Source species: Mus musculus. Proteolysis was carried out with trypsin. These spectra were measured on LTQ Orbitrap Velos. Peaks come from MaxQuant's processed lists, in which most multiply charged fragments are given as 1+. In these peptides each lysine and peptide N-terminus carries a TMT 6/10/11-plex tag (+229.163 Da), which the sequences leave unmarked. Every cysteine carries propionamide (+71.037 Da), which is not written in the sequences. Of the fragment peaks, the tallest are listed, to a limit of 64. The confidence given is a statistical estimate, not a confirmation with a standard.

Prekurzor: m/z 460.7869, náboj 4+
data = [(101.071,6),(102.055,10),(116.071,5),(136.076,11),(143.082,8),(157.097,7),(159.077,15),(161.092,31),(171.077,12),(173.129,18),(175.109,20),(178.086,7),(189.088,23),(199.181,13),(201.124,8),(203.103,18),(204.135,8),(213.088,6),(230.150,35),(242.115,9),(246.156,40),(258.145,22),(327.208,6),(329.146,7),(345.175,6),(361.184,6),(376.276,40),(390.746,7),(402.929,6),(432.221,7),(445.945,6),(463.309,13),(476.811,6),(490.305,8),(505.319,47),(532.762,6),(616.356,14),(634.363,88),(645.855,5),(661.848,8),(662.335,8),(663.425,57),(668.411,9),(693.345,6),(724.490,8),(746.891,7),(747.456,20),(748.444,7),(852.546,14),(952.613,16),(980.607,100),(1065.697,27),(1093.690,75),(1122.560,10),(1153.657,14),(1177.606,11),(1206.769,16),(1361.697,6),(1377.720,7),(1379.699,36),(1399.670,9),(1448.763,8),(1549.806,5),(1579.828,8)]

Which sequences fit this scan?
{"KHQQLLEEK": "99%"}

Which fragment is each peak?
101.07,immonium Q
102.06,immonium E
376.28,y1
402.93,b6^3+
445.95,b7^3+
505.32,y2
616.36,y3-18
634.36,y3
668.41,b7^2+
724.49,b2
852.55,b3
952.61,a4
980.61,b4
1065.70,a5
1093.69,b5
1206.77,b6

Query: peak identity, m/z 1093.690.
m/z 1093.690 is due to b5, that is, the first 5 residues (KHQQL), charge 1+.

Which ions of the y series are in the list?
y1, y2 and y3.

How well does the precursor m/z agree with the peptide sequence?
Theory gives m/z 460.7869; the error is then -0.1 ppm.

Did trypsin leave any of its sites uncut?
Cleavage was missed after K1, for a total of 1.